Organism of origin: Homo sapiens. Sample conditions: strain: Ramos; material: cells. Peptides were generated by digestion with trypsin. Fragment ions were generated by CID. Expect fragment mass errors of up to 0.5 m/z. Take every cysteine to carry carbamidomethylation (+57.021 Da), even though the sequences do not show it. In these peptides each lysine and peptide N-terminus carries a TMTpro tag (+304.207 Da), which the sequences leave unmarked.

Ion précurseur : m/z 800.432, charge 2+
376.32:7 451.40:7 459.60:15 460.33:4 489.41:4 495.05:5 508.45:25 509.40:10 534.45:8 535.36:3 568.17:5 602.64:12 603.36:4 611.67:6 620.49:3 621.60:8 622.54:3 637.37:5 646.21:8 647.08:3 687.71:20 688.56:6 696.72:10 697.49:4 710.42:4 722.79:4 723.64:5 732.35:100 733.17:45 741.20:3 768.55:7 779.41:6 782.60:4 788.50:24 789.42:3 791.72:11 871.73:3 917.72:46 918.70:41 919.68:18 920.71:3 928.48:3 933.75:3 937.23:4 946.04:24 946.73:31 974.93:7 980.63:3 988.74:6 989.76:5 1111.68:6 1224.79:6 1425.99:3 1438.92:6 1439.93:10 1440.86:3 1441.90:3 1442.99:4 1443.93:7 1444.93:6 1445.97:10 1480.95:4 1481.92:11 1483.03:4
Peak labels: 376.32 b(1); 489.41 b(2); 637.37 y(5); 791.72 precursor-H2O++; 980.63 y(8); 1111.68 y(9); 1224.79 y(10)
Call: ALMNTQYGLER (confidence 90%)
Chemical formula: C63[13C]7H115N17[15N]2O21S
Calculated mass: 1598.8411 Da
Explained intensity: 6%
Backbone bonds with an ion: 4 of 10
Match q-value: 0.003
From protein: Protein diaphanous homolog 3 (DIAPH3, Q9NSV4)
Protein positions: 252-262
Protein's organism: Homo sapiens